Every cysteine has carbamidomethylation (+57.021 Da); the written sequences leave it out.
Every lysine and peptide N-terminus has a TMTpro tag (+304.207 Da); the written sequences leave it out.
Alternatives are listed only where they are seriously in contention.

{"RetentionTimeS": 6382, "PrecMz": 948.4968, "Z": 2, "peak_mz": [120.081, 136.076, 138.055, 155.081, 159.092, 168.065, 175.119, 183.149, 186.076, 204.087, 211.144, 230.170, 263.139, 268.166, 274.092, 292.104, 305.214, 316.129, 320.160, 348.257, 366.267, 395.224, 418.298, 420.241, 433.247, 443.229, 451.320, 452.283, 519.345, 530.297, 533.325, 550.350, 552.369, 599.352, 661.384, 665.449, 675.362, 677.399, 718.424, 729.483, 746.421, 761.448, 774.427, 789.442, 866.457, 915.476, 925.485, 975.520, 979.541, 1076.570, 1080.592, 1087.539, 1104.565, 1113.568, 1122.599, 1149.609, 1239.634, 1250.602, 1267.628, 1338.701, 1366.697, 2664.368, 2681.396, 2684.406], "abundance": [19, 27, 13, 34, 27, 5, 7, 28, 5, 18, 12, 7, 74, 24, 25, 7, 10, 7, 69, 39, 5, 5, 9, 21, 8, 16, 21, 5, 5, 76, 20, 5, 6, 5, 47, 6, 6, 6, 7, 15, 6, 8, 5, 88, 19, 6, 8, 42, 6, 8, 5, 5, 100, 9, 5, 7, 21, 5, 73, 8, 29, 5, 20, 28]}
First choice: DIQQWEYVPLGPF
Probability: 0.99
Calculated mass: 1894.9790 Da; Error: +0.0 ppm; Cleavages seen: 11 of 12; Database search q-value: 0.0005; Taxon: Rattus norvegicus
Interpreted peaks: 120.08 is imm F, 136.08 is imm Y, 155.08 is internal GP, 159.09 is imm W, 183.15 is internal PL-CO, 211.14 is internal PL, 263.14 is y2, 268.17 is internal PLG, 305.21 is cleaved tag, 316.13 is internal WE, 320.16 is y3, 420.24 is b1, 433.25 is y4, 530.30 is y5, 533.33 is b2, 661.38 is b3, 761.45 is a4, 789.44 is b4, 975.52 is b5, 1076.57 is a6, 1087.54 is b6-NH3, 1104.57 is b6, 1239.63 is a7, 1250.60 is b7-NH3, 1267.63 is b7, 1338.70 is a8, 1366.70 is b8

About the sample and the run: The sample analysed here came from Rattus norvegicus. Recorded for this sample: material: hippocampus; time: aged (70 weeks old at start); tmt mix: ethanol gavage and water gavage rats; fraction: 1. Digestion protease: trypsin. The experiment used Q Exactive HF as its mass spectrometer.